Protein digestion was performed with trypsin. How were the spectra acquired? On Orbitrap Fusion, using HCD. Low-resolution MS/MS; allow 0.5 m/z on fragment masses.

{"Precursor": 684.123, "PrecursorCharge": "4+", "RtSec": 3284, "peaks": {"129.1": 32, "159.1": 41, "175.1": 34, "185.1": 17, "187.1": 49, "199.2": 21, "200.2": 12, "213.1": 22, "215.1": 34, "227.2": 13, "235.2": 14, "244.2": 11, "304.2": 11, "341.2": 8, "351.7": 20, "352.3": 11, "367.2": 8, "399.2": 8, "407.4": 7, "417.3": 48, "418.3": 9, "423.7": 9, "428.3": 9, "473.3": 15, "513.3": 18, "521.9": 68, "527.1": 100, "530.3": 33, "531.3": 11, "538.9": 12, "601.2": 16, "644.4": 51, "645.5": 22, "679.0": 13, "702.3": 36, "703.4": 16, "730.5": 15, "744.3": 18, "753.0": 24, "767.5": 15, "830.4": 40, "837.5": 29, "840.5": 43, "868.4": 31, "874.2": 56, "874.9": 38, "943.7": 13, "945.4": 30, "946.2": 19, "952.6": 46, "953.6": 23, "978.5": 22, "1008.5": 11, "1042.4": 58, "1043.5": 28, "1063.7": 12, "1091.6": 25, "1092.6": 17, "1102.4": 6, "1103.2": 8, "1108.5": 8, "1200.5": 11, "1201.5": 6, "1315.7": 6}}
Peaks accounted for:
175.1: y1 +R
304.2: y2 +E
417.3: y3 +I
530.3: y4 +L
644.4: y5 +N
830.4: y6 +W
945.4: y7 +D
473.3: y7++
1042.4: y8 +P
521.9: y8++
1200.5: y10 +GT
1315.7: y11 +D
840.5: y23+++
874.2: y24+++ +T
215.1: b2 +IT
978.5: b10
1091.6: b11 +I
407.4: b12+++ +K
767.5: b15++ +AQD
952.6: b19++
1102.4: b21++ +WN
399.2: y3-H2O
513.3: y4-NH3
837.5: b17-H2O++
943.7: b19-H2O++
187.1: a2
244.2: a3
1063.7: a11
159.1: imm(W)
418.3: y3 M+1
531.3: y4 M+1
645.5: y5 M+1
946.2: y7 M+1
1043.5: y8 M+1
1092.6: b11 M+1
1201.5: y10 M+1
Call: ITGTARPLPAIKAQDGTPDWNLIER (0.99)
Chemical formula: C121H197N35O37 | Theoretical neutral mass: 2732.4610 Da | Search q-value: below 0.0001 | Neutral mass: 2732.463 Da